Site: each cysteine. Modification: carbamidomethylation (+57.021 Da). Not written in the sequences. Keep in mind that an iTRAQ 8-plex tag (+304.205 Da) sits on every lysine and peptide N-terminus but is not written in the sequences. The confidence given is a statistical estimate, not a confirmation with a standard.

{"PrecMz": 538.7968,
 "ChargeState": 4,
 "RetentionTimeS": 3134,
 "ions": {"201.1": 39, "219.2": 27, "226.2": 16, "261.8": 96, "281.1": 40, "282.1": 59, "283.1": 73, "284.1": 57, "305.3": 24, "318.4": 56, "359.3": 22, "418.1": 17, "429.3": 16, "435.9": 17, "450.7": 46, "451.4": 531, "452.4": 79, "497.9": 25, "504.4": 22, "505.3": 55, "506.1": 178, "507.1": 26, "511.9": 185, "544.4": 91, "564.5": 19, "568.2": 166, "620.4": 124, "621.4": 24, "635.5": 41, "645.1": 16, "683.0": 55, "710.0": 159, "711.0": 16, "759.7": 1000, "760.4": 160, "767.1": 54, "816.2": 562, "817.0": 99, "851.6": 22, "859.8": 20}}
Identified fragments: 451.4 -> y1 +K, 261.8 -> y2^2 +A, 635.5 -> y3 +L, 318.4 -> y3^2, 683.0 -> y9^2, 767.1 -> y11^2 +PA, 511.9 -> y11^3, 620.4 -> b3 +SLD, 710.0 -> b10^2, 759.7 -> b11^2 +V, 816.2 -> b12^2 +L, 851.6 -> b13^2 +A, 504.4 -> y2-H2O, 452.4 -> y1+i, 621.4 -> b3+i
Match: SLDPADERDDVLAK [99%]
Modified residues: only the fixed ones; Formula: C78[13C]14H154N24[15N]2O32; Monoisotopic mass: 2151.1633 Da; Precursor error: -2.4 ppm; Explained intensity: 69%; Bonds covered: 6 of 13; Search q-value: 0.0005; Protein match: GATA zinc finger domain containing 2B (Gatad2b, A0A0G2JZR6); Location: 22-35

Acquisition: The sample under study is from Rattus rattus. Experimental condition: material: INS-1E insulinoma cells; strain: INS-1E. Peptides were produced with trypsin as the protease. Run on LTQ Orbitrap Velos, fragmented with CID. Expect fragment mass errors of up to 0.5 m/z.